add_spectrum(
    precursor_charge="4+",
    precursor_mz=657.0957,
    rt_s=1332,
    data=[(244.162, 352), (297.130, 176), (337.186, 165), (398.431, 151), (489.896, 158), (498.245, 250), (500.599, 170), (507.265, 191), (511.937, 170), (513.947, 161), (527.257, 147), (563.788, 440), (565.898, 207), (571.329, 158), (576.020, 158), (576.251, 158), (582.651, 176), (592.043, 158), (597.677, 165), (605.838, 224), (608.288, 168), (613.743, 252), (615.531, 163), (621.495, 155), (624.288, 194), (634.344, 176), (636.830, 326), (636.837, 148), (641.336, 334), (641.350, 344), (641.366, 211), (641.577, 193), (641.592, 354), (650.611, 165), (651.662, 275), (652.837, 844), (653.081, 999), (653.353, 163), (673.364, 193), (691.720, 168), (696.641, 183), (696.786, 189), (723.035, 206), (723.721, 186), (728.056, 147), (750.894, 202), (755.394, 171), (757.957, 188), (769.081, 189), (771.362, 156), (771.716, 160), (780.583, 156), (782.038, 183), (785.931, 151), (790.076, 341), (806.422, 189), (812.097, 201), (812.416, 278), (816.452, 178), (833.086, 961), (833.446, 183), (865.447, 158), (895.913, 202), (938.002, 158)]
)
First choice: KEWLRSPDNPM[+15.9949]NQRALPFNAPK (0.85)
Mods: oxidation on M11
Precursor mass error: +9.7 ppm
Matched intensity: 28%
Backbone bonds with an ion: 7 of 21
Stretches of unproven order: L4-N9, P10-N12, Q13-L16, P17-A20, P21-K22
Assignments: y2 244.162; y6 2+ 337.186; b8-NH3 2+ 498.245; y13 3+ 500.599; b9 2+ 563.788; y10 2+ 571.329; b16 3+ 651.662; precursor-NH3 4+ 652.837; y6 673.364; y19 3+ 728.056; y20 3+ 790.076; y21 3+ 833.086

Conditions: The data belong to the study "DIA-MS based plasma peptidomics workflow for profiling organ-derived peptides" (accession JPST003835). Source species: Mus musculus. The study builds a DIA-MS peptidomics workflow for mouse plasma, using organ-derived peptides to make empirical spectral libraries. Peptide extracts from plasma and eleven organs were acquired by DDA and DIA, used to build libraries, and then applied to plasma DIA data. The sample: material: cerebellum; extract: endogenous peptide extract. Sample preparation did not include digestion with a protease. The measurements were made on timsTOF HT.